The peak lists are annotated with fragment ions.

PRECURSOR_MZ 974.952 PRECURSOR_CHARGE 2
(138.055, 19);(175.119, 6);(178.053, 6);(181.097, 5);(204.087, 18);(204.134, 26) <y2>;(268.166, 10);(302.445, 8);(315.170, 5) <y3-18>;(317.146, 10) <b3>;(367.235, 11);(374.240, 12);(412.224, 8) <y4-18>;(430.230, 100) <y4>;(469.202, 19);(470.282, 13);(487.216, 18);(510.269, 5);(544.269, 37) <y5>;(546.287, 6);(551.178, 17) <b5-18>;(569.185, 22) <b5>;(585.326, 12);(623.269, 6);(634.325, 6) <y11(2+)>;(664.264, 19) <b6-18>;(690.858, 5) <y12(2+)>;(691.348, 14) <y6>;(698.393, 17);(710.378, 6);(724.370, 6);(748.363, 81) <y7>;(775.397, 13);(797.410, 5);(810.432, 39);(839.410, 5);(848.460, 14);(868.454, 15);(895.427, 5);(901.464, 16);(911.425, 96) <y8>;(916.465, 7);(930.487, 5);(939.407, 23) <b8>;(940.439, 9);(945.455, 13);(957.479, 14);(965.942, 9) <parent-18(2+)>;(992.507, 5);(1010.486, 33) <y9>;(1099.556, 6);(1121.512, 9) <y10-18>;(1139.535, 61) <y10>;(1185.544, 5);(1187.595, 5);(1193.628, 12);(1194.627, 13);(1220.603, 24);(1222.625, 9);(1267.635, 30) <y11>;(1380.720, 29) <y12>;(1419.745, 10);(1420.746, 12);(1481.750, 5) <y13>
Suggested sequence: TSQC[Trioxidation]TLKEVYGFNPEGK
Certainty: probable
Could also be: -
Mods: trioxidation on C4 | Elemental formula: C83H129N21O31S | Protein: Apolipoprotein B-100 (APOB, P04114) | Species: Homo sapiens | Observed mass: 1947.889 Da

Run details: Species: Homo sapiens. The proteins underwent trypsin digestion. Measured on Q Exactive HF.